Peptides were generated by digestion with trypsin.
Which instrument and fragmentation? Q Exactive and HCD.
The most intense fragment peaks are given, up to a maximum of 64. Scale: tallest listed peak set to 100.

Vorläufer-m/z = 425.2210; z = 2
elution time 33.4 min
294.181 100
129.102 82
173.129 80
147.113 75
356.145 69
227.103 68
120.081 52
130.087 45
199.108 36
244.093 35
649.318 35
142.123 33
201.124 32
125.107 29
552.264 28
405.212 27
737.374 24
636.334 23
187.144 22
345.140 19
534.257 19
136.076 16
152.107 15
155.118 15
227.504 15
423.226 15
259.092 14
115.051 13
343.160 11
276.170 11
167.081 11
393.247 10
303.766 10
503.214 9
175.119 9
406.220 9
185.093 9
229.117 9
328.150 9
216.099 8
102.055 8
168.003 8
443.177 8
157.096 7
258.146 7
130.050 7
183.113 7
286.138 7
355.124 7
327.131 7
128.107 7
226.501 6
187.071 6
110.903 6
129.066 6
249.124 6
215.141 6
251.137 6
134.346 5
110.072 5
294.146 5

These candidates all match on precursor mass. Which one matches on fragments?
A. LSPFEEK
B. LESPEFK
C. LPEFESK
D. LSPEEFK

The answer is D, LSPEEFK.

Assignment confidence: near certain, 99%
Marked peaks:
y2 294.181
y1-H2O 129.102
a2 173.129
y1 147.113
PEE internal 356.145
imm. F 120.081
y1-NH3 130.087
y5 649.318
b2 201.124
y4 552.264
y3-H2O 405.212
y4-H2O 534.257
y3 423.226
y2-H2O 276.170
PEEF internal 503.214
imm. E 102.055
SPEE internal 443.177
b2-H2O 183.113